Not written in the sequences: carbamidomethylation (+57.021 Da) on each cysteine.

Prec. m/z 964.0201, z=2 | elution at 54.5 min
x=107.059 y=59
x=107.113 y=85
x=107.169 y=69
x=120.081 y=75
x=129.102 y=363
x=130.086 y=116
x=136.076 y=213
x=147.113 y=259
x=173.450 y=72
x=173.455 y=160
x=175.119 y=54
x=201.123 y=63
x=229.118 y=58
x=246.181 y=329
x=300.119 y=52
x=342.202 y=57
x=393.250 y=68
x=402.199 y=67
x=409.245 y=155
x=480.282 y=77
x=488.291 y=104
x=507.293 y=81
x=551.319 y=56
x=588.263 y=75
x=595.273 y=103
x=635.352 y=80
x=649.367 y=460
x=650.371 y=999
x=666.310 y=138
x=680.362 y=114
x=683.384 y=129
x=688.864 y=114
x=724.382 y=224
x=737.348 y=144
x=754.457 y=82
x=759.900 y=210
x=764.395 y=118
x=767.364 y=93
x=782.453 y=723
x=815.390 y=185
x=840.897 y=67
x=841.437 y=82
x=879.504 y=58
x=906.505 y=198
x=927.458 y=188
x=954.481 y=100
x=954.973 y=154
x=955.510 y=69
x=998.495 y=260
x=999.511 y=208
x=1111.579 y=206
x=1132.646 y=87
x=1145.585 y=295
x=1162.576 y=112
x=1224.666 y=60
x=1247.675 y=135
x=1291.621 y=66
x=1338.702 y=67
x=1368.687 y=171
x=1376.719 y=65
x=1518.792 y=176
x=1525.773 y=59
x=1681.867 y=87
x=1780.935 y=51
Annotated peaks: y1-18 = 129.102, y1-17 = 130.086, imm(Y) = 136.076, y1 = 147.113, a2 = 201.123, b2 = 229.118, y2 = 246.181, b3 = 342.202, y3 = 409.245, y4 = 480.282, y5 = 551.319, internal PPGVDE = 595.273, y6 = 680.362, b6 = 683.384, b13^2 = 688.864, b14^2 = 724.382, a7 = 754.457, b15^2 = 759.900, b7 = 782.453, b16^2 = 841.437, b8 = 879.504, y17^2 = 906.505, precursor-17^2 = 955.510, b11 = 1132.646, y11 = 1145.585, b12 = 1247.675, b13 = 1376.719, b15 = 1518.792, b16 = 1681.867, b17 = 1780.935
Plausible peptides:
#1 DLLANRVPPGVDEAAYVK (almost certain, 99%)
Molecular formula: C86H139N23O27
Calculated mass: 1926.0211 Da
Matched intensity: 49%
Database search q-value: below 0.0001
Source protein: Aconitate hydratase B (acnB, A0AA86AM91)
Position in protein: 48-65
Species: Sulfurospirillum multivorans
Neutral mass: 1926.026 Da
Residues whose order the peaks leave open: A4-R6, P9-V11

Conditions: The study covers Sulfurospirillum multivorans and Sulfurospirillum cavolei NBRC 109482. The sample: material: cells; extract: crude extract, short SDS gel cleanup. Enzyme: trypsin. Mass spectrometer Orbitrap Fusion, fragmentation HCD.